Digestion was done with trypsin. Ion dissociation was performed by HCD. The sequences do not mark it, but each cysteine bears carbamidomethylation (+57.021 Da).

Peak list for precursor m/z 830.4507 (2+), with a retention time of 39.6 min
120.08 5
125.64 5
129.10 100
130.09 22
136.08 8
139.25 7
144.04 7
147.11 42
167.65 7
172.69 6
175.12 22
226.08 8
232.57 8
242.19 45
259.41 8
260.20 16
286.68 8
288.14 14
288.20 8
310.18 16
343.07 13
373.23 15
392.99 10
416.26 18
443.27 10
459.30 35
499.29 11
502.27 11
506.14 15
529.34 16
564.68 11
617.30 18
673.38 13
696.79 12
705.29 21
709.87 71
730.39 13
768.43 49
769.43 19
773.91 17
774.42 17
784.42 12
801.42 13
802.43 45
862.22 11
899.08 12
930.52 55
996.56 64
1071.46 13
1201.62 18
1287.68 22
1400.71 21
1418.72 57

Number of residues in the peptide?
14 residues.

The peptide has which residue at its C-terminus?
K (lysine).

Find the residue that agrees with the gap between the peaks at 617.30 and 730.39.
The interval measures 113.09 and matches leucine or isoleucine (L/I), residue mass 113.08.

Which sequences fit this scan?
LKMEDIKEVN[Deamidated]QALK
How sure: 98%

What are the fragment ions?
y1-18 129.10 | y12(2+) 709.87 | y12 1418.72 | y8 930.52 | y7 802.43 | b2 242.19 | y1 147.11 | y4 459.30 | y11 1287.68 | y1-17 130.09 | b12 1400.71 | b10 1201.62 | b5 617.30 | y13(2+) 773.91 | y2 260.20 | b3 373.23 | y6 673.38 | b6 730.39 | y7-18 784.42 | b4 502.27

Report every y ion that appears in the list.
y1, y2, y4, y6, y7, y8, y11, y12 and y13.

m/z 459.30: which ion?
That's y4 at m/z 459.30, in other words the last 4 residues (QALK), charge 1+.

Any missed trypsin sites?
2, C-terminal to K2 and K7.